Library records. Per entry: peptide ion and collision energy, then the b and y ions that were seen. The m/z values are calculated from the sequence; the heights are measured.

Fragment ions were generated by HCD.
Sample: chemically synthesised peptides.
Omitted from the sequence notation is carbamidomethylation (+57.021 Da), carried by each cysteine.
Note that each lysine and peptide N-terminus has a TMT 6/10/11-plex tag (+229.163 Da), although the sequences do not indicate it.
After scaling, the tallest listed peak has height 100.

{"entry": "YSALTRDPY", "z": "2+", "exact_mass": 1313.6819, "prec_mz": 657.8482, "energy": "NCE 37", "mz": [279.134, 393.234, 394.161, 461.271, 480.266, 518.785, 551.303, 567.311, 651.310, 664.387, 764.394, 765.434, 835.431, 921.536, 922.463], "I": [38, 16, 6, 18, 15, 100, 30, 4, 5, 41, 7, 17, 9, 3, 30], "ion": ["y2", "b1", "y3", "b6++", "b2", "b7++", "b3", "b8++", "y5", "b4", "y6", "b5", "y7", "b6", "y8"]}

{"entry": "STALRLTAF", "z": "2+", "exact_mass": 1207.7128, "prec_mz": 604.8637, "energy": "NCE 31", "mz": [166.086, 237.123, 317.202, 338.171, 379.740, 418.250, 436.282, 486.806, 489.287, 522.324, 602.371, 607.356, 720.440, 758.472, 791.477, 892.525], "I": [28, 28, 19, 9, 66, 12, 14, 36, 40, 100, 52, 10, 16, 5, 23, 52], "ion": ["y1", "y2", "b1", "y3", "b5++", "b2", "b6++", "b7++", "b3", "b8++", "b4", "y5", "y6", "b5", "y7", "y8"]}

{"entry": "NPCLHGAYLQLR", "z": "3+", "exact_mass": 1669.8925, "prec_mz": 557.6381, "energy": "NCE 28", "mz": [175.119, 288.203, 344.213, 416.262, 426.223, 441.266, 454.734, 479.267, 490.253, 529.346, 535.809, 571.784, 601.297, 628.326, 664.351, 692.409, 714.381, 748.898, 763.446, 820.468, 957.526, 1070.611], "I": [9, 2, 12, 4, 64, 1, 39, 55, 32, 13, 4, 21, 33, 7, 13, 22, 64, 3, 21, 100, 18, 2], "ion": ["y1", "y2", "b1", "y3", "b5++", "b2", "b6++", "y8++", "b7++", "y4", "y9++", "b8++", "b3", "b9++", "y11++", "y5", "b4", "b11++", "y6", "y7", "y8", "y9"]}

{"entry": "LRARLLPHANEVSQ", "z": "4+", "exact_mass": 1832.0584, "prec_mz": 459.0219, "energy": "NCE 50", "mz": [147.076, 234.108, 242.836, 250.181, 280.531, 318.225, 343.254, 350.576, 363.750, 396.263, 419.942, 420.292, 457.956, 476.835, 499.355, 525.361, 570.393, 593.890, 629.409, 686.430, 726.494, 1049.714], "I": [71, 26, 23, 6, 14, 22, 15, 100, 38, 40, 6, 25, 9, 28, 3, 63, 6, 25, 2, 5, 3, 3], "ion": ["y1", "y2", "b4+++", "b2++", "b5+++", "b6+++", "b1", "b7+++", "b4++", "b8+++", "b9+++", "b5++", "b10+++", "b6++", "b2", "b7++", "b3", "b8++", "b9++", "b10++", "b4", "b7"]}

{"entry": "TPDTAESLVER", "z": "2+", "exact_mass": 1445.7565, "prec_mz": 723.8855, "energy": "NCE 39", "mz": [175.119, 304.162, 331.218, 403.230, 516.314, 543.298, 558.780, 603.346, 644.345, 732.389, 803.426, 844.425, 904.473, 931.457, 1019.500, 1044.541, 1116.553, 1143.609, 1272.652], "I": [89, 10, 100, 7, 5, 43, 1, 44, 17, 7, 10, 19, 74, 26, 10, 9, 73, 5, 9], "ion": ["y1", "y2", "b1", "y3", "y4", "b3", "y10++", "y5", "b4", "y6", "y7", "b6", "y8", "b7", "y9", "b8", "y10", "b9", "b10"]}

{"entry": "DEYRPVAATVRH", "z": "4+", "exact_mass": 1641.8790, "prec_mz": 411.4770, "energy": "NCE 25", "mz": [156.077, 206.127, 256.651, 292.169, 312.178, 327.688, 345.197, 390.556, 397.206, 425.748, 433.570, 445.732, 474.240, 495.266, 496.610, 503.799, 512.294, 530.785, 566.303, 583.331, 616.827, 654.368, 666.361], "I": [18, 5, 21, 12, 18, 2, 17, 22, 23, 5, 9, 4, 26, 53, 41, 2, 47, 100, 55, 18, 13, 4, 2], "ion": ["y1", "y3++", "y4++", "y5++", "y2", "y6++", "b1", "y10+++", "b4++", "y8++", "y11+++", "b5++", "b2", "b6++", "b11+++", "y9++", "y4", "b7++", "b8++", "y5", "b9++", "y6", "b10++"]}

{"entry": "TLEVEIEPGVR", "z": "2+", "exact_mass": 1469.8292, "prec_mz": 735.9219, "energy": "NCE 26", "mz": [175.119, 331.218, 428.262, 444.302, 557.304, 573.345, 670.388, 672.413, 799.431, 801.456, 898.499, 914.540, 1027.542, 1043.582, 1140.635, 1296.725], "I": [17, 15, 100, 11, 4, 22, 19, 12, 8, 27, 17, 17, 11, 91, 14, 8], "ion": ["y1", "b1", "y4", "b2", "y5", "b3", "y6", "b4", "y7", "b5", "y8", "b6", "y9", "b7", "b8", "b10"]}

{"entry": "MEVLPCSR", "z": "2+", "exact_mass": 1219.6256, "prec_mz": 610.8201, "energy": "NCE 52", "mz": [175.119, 262.151, 361.211, 422.182, 490.253, 519.234, 589.322, 632.318, 702.406, 731.387], "I": [33, 13, 31, 2, 100, 13, 30, 2, 5, 2], "ion": ["y1", "y2", "b1", "y3", "b2", "y4", "b3", "y5", "b4", "y6"]}